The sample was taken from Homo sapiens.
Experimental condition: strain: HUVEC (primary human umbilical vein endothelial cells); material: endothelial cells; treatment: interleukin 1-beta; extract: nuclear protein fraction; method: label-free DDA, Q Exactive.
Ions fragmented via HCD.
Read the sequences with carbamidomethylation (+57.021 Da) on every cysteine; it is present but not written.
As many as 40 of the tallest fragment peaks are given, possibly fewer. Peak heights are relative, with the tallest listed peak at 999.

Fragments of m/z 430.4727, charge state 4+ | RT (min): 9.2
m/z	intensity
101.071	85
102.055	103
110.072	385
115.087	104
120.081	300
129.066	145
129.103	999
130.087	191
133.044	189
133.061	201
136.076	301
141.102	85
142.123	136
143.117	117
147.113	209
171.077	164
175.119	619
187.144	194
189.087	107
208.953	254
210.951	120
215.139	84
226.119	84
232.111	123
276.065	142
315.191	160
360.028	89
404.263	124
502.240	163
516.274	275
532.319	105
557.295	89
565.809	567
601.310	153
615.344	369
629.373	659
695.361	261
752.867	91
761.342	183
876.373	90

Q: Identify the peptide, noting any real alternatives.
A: LTDCVVMRDPQTKR (almost certain)

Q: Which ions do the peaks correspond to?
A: 101.071 Q immonium, 133.044 C(cam) immonium, 175.119 y(1), 187.144 a(2), 215.139 b(2), 226.119 PQ internal, 276.065 DC internal, 315.191 y(5)++, 404.263 y(3), 516.274 y(8)++, 532.319 y(4), 557.295 y(9)-NH3++, 565.809 y(9)++, 615.344 y(10)++, 629.373 y(5), 695.361 y(11)++, 752.867 y(12)++

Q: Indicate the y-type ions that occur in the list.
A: y1, y3, y4, y5, y8, y9, y10, y11 and y12.

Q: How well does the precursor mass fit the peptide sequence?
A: Theory gives m/z 430.4724; the error is then +0.8 ppm.